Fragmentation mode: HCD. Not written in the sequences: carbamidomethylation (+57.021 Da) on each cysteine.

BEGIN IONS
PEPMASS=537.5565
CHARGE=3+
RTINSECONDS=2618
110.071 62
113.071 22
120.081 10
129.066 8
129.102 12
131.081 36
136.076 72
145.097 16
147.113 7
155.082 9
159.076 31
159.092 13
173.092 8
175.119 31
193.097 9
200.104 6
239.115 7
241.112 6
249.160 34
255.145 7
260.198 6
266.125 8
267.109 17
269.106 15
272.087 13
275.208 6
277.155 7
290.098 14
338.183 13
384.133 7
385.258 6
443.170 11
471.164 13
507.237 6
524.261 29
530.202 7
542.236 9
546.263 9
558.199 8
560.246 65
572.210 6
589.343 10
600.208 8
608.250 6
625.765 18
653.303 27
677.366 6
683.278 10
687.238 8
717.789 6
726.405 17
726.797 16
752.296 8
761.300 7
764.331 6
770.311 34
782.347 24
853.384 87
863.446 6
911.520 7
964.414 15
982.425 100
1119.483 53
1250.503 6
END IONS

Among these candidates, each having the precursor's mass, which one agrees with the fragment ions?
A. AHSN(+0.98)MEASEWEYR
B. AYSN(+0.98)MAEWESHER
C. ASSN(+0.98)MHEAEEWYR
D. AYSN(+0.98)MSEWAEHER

Best fit: C
Matched b and y ions by option: 5 for A, 2 for B, 14 for C and 2 for D.

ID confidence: very strong
Peak identities:
982.425	y7
853.384	y6
136.076	Imm-Y
560.246	y8²⁺
110.071	Imm-H
1119.483	y8
131.081	a2
770.311	y12²⁺
175.119	y1
159.076	b2
524.261	y3
653.303	y4
782.347	y5
625.765	y9²⁺
267.109	internal-HE
726.797	y11²⁺
964.414	y7-H2O
269.106	internal-MH
290.098	internal-SSN(+0.98)
471.164	b9-NH3²⁺
272.087	internal-SSN(+0.98)-H2O
338.183	y2
159.092	Imm-W
683.278	y10²⁺
761.300	y12-H2O²⁺
384.133	internal-N(+0.98)MH
239.115	internal-HE-CO
507.237	y3-NH3
717.789	y11-H2O²⁺
241.112	internal-MH-CO
764.331	y5-H2O